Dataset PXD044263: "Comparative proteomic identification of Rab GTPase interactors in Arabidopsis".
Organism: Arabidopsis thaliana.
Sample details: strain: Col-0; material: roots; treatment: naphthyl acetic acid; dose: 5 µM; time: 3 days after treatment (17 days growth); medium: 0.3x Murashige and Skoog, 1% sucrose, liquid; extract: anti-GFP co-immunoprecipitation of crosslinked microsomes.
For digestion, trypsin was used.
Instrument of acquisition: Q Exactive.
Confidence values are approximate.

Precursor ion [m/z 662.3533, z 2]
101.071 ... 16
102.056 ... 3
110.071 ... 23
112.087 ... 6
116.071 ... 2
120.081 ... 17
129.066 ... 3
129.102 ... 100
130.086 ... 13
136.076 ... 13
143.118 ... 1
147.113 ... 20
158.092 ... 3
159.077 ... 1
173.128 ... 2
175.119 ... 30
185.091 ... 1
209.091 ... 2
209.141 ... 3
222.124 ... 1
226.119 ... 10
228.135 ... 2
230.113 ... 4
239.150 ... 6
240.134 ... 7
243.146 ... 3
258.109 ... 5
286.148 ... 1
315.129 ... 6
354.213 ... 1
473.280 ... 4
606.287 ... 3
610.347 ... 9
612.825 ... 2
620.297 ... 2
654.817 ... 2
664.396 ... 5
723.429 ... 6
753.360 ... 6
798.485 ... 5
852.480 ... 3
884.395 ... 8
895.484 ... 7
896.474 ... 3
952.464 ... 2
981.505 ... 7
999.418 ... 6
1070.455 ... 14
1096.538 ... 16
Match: VKDEELHNLAR (prob. 99%)
PTMs: none | Molecular formula: C56H94N18O19 | Matched intensity: 27% | Bonds covered: 8 of 10 | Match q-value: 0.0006 | Residues whose order the peaks leave open: N8-A10
Assigned peaks:
* 102.056 = immonium E
* 110.071 = immonium H
* 112.087 = immonium R-NH3
* 158.092 = y1-NH3+
* 175.119 = y1+
* 473.280 = y4+
* 610.347 = y5+
* 612.825 = y10++
* 723.429 = y6+
* 852.480 = y7+
* 981.505 = y8+
* 1096.538 = y9+